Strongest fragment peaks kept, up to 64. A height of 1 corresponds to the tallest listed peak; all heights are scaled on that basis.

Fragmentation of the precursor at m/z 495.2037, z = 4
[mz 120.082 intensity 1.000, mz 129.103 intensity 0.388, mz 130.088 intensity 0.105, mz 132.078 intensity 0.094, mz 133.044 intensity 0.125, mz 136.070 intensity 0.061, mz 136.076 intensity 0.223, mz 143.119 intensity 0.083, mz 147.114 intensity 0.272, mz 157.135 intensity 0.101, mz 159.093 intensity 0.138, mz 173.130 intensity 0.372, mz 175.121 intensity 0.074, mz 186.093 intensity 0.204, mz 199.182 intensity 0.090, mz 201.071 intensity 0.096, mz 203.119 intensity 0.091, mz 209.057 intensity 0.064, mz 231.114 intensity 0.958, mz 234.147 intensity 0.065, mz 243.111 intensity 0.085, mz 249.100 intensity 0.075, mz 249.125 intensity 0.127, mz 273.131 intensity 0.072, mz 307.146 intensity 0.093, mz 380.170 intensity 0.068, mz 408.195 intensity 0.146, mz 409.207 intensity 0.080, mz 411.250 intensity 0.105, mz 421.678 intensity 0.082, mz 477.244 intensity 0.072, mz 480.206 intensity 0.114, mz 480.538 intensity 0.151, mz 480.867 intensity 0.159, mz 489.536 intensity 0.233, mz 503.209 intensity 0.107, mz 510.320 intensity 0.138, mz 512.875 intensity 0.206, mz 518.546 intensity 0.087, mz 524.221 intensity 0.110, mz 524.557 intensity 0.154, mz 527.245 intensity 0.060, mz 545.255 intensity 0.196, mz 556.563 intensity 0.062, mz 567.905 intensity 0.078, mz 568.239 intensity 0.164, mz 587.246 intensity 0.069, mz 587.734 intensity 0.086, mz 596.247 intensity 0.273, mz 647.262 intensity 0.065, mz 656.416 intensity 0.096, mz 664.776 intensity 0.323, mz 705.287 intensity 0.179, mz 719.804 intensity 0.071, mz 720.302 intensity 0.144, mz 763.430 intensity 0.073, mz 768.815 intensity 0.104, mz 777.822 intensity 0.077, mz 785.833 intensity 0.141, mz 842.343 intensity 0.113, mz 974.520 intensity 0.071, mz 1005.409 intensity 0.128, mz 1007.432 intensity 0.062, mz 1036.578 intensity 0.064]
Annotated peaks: 120.082: F immonium, 129.103: y1-H2O+, 130.088: y1-NH3+, 133.044: C(cam) immonium, 136.076: Y immonium, 147.114: y1+, 159.093: W immonium, 243.111: internal NQ, 249.125: a2+, 273.131: y4++, 307.146: y2+, 380.170: a3+, 408.195: y3+, 421.678: y6++, 503.209: y7++, 524.221: y11+++, 524.557: y11+++ M+1, 527.245: y4-H2O+, 545.255: y4+, 567.905: y12+++, 587.246: y8-H2O++, 587.734: y8-NH3++, 596.247: y8++, 664.776: y9++, 705.287: y5+, 719.804: y10-H2O++, 720.302: y10-NH3++, 785.833: y11++, 842.343: y6+, 1005.409: y7+
Top hit: EFMNQHWYHC[+57.0215]HTC[+57.0215]K [99%]
Modifications: carbamidomethylation on C10 and carbamidomethylation on C13
Chemical formula: C86H116N26O23S3
Monoisotopic mass: 1976.7869 Da
Precursor mass error: -0.6 ppm
Explained intensity: 53%
Bond coverage: 11 of 13
From protein: Protein purity of essence (LOC113494523, A0A7E5VK81)
Taxon: Trichoplusia ni

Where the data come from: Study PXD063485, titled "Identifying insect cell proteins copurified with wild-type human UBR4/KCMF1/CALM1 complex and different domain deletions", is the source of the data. The sample was taken from Trichoplusia ni. The sample: strain: High Five cells; material: purified recombinant human UBR4/KCMF1/CALM1 complex with copurified insect proteins; extract: HisTrap affinity and size-exclusion purification. The proteins were cleaved with trypsin. Acquired on Orbitrap Exploris 480 with HCD.